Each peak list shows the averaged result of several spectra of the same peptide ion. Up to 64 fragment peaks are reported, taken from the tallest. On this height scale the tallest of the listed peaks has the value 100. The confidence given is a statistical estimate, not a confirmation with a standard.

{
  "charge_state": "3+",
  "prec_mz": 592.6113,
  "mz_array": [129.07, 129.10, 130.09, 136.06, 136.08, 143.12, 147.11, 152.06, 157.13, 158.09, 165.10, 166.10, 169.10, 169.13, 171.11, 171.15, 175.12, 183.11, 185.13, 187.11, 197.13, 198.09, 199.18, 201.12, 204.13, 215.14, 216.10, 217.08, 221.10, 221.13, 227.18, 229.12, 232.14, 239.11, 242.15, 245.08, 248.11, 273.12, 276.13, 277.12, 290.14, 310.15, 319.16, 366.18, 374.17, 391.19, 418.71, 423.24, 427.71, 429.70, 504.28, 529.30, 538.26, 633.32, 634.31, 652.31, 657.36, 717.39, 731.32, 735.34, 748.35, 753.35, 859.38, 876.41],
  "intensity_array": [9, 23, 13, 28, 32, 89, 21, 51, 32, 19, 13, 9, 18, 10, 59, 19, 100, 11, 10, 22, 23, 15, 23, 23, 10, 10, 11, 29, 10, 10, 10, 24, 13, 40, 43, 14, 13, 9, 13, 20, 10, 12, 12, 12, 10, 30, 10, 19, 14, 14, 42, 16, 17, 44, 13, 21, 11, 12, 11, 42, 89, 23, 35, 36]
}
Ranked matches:
1. HTAIDGGTFQN(deam)EITDR (confidence 99%)
Mods: deamidation on N11; Theoretical neutral mass: 1774.8122 Da; Explained intensity: 56%; Cleavages seen: 13 of 15; Taxon: Escherichia coli
Fragment assignments: 157.13 is internal AI-CO, 158.09 is y1-NH3, 175.12 is y1, 185.13 is internal AI, 197.13 is internal IT-H2O, 198.09 is internal GGT-H2O, 201.12 is internal ID-CO, 215.14 is internal IT, 216.10 is internal GGT, 217.08 is internal TD, 221.10 is b2-H2O, 229.12 is internal ID, 239.11 is b2, 245.08 is internal N(deam)E, 273.12 is y2-NH3, 276.13 is internal FQ, 290.14 is y2, 310.15 is b3, 374.17 is y3-NH3, 391.19 is y3, 423.24 is b4, 429.70 is y7-H2O^2, 504.28 is y4, 538.26 is b5, 633.32 is y5, 652.31 is b7, 731.32 is y6-NH3, 735.34 is b8-H2O, 748.35 is y6, 753.35 is b8, 859.38 is y7-NH3, 876.41 is y7

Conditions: This one is from Escherichia coli. Which fragmentation method? HCD.